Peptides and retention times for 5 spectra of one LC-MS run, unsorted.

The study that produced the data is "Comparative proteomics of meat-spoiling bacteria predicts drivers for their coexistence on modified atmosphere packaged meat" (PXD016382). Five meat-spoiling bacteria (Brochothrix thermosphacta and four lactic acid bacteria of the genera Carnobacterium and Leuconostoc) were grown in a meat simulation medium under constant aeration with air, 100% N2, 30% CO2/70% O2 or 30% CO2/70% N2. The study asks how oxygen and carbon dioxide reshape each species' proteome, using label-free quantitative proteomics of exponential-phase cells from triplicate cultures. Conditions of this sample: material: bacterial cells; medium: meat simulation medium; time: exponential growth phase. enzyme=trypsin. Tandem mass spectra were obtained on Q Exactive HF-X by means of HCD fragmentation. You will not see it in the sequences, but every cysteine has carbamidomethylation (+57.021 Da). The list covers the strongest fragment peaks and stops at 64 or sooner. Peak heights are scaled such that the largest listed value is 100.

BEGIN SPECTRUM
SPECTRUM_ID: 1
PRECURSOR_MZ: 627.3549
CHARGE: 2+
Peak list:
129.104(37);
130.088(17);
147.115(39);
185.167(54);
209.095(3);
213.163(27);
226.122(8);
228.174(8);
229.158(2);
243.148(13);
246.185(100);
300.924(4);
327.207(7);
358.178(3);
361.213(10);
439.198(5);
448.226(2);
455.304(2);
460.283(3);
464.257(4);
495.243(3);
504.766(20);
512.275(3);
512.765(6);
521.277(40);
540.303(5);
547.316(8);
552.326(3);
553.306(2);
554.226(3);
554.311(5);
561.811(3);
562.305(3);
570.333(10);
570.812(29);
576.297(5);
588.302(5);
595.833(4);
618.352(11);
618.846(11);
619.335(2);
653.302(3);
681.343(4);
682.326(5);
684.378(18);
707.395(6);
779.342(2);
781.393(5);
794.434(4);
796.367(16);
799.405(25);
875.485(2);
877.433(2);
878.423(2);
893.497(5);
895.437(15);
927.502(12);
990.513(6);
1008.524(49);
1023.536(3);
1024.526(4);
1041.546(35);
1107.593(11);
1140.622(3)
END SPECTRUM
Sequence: IVNKDHSVDVK
Conf.: 99%
Alternatives: none in contention
Fragment ions: y1 = 147.115, y2 = 246.185, y3 = 361.213, y4 = 460.283, y5 = 547.316, y6 = 684.378, y7 = 799.405, y8 = 927.502, y8 2+ = 464.257, y9 = 1041.546, y9 2+ = 521.277, y10 = 1140.622, y10 2+ = 570.812, b2 = 213.163, b3 = 327.207, b4 = 455.304, b5 = 570.333, b6 = 707.395, b7 = 794.434, b8 = 893.497, b9 = 1008.524, b9 2+ = 504.766, b10 = 1107.593, y1-H2O = 129.104, y1-NH3 = 130.088, y2-H2O = 228.174, y2-NH3 = 229.158, y7-H2O = 781.393, y9-H2O = 1023.536, y9-NH3 = 1024.526, y9-H2O 2+ = 512.275, y9-NH3 2+ = 512.765, y10-H2O 2+ = 561.811, b5-H2O = 552.326, b5-NH3 = 553.306, b8-H2O = 875.485, b9-H2O = 990.513, a2 = 185.167, precursor-H2O 2+ = 618.352, precursor-NH3 2+ = 618.846, int(NK) = 243.148, int(NKD) = 358.178, int(DHSV) = 439.198
RT: 26.8 min

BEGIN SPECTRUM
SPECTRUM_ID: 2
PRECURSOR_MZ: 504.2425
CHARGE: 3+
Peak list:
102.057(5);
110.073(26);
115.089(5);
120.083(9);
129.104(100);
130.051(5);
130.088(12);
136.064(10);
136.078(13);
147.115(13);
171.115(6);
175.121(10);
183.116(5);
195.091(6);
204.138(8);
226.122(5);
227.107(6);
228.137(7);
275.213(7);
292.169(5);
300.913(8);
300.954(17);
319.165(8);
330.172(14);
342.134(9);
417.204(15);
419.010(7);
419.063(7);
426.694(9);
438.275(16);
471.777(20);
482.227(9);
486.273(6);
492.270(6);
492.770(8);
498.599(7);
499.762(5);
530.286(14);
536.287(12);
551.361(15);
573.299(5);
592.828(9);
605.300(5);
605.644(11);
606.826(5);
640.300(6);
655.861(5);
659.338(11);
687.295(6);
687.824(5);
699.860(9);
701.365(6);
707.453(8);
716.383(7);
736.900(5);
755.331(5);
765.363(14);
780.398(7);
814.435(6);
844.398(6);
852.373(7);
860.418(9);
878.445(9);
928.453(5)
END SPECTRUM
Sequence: AAHHIEPDGTYN[Deamidated]GK
Conf.: 98%
Alternatives: none in contention
Fragment ions: y1 = 147.115, y2 = 204.138, y3 = 319.165, y4 = 482.227, y6 = 640.300, y7 = 755.331, y8 = 852.373, y8 2+ = 426.694, b4 = 417.204, b5 = 530.286, b6 = 659.338, b6 2+ = 330.172, b9 = 928.453, y1-H2O = 129.104, y1-NH3 = 130.088, a2 = 115.089, int(EPD) = 342.134, E immonium = 102.057, H immonium = 110.073, Y immonium = 136.078
RT: 24.7 min

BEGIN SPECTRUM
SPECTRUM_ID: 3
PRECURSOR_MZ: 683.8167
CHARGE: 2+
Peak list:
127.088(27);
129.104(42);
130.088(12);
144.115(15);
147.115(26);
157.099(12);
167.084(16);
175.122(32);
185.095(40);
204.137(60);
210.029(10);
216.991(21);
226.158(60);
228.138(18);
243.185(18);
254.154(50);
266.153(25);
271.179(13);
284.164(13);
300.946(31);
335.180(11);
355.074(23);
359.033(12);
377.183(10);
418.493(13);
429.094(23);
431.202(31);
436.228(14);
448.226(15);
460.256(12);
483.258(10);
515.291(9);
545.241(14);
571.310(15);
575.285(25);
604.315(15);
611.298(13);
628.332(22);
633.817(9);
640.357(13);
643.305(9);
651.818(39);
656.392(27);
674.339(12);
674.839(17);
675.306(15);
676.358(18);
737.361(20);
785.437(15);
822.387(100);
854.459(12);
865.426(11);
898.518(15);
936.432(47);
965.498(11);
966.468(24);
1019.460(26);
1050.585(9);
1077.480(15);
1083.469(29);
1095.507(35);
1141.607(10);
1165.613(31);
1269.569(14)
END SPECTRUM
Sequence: PSVM[Oxidation]NPNYASDR
Conf.: 99%
Alternatives: none in contention
Fragment ions: y1 = 175.122, y3 = 377.183, y4 = 448.226, y7 = 822.387, y8 = 936.432, y9 = 1083.469, y11 = 1269.569, b2 = 185.095, b3 = 284.164, b4 = 431.202, b5 = 545.241, b10 = 1077.480, b2-H2O = 167.084, b3-H2O = 266.153, a2 = 157.099, precursor-CH4SO 2+ = 651.818, precursor-NH3 2+ = 675.306
RT: 29.0 min

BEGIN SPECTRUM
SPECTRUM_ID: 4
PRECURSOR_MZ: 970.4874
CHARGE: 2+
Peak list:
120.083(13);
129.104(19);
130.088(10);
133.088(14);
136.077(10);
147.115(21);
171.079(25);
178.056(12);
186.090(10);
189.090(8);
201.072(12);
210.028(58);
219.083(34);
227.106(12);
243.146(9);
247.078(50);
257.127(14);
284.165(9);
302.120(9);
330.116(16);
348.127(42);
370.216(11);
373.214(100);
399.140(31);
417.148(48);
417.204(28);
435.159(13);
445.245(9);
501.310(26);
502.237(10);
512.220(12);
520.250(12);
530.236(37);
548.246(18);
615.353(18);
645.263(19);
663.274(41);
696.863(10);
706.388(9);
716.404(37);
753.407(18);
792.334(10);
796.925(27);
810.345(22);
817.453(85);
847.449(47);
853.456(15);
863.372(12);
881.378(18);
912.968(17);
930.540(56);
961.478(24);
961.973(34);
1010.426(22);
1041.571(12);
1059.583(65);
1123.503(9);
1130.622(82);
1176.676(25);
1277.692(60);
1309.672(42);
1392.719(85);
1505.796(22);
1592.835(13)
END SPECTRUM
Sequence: N[Deamidated]MTSLDFAEITTNKPEK
Conf.: 99%
Alternatives: none in contention
Fragment ions: y1 = 147.115, y3 = 373.214, y4 = 501.310, y5 = 615.353, y6 = 716.404, y7 = 817.453, y8 = 930.540, y9 = 1059.583, y10 = 1130.622, y11 = 1277.692, y12 = 1392.719, y12 2+ = 696.863, y13 = 1505.796, y13 2+ = 753.407, y14 = 1592.835, y14 2+ = 796.925, y15 2+ = 847.449, y16 2+ = 912.968, b2 = 247.078, b3 = 348.127, b4 = 435.159, b5 = 548.246, b6 = 663.274, b7 = 810.345, b8 = 881.378, b9 = 1010.426, b10 = 1123.503, y1-H2O = 129.104, y1-NH3 = 130.088, y9-H2O = 1041.571, b3-H2O = 330.116, b4-H2O = 417.148, b5-H2O = 530.236, b6-H2O = 645.263, b7-H2O = 792.334, b8-H2O = 863.372, a2 = 219.083, a5 = 520.250, precursor-H2O 2+ = 961.478, precursor-NH3 2+ = 961.973, int(TS-H2O) = 171.079, int(TS) = 189.090, int(PE) = 227.106, int(NK) = 243.146, int(TSLD) = 417.204, int(TTNK) = 445.245, F immonium = 120.083
RT: 52.8 min

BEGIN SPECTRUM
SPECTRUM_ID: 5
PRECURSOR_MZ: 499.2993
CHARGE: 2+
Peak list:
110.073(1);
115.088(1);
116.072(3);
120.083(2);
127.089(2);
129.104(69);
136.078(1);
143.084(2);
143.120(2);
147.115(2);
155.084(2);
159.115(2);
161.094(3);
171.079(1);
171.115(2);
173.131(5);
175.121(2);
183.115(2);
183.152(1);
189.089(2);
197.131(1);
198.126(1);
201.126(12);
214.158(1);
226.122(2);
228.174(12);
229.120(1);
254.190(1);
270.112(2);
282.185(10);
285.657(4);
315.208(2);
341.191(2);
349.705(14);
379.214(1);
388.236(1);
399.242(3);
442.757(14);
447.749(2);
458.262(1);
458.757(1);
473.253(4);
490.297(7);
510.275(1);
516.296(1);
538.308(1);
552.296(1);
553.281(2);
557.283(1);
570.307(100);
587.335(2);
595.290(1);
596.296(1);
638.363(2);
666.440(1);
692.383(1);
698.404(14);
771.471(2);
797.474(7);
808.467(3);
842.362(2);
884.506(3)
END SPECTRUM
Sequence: LSVKPGSGPR
Conf.: 99%
Alternatives: none in contention
Fragment ions: y1 = 175.121, y5 = 473.253, y6 = 570.307, y6 2+ = 285.657, y7 = 698.404, y7 2+ = 349.705, y8 = 797.474, y8 2+ = 399.242, y9 = 884.506, y9 2+ = 442.757, b2 = 201.126, y6-H2O = 552.296, y6-NH3 = 553.281, y7-NH3 2+ = 341.191, b2-H2O = 183.115, b3-H2O = 282.185, a2 = 173.131, precursor-H2O 2+ = 490.297, int(PG-CO) = 127.089, int(PG) = 155.084, int(VK) = 228.174, int(SVK) = 315.208
RT: 38.7 min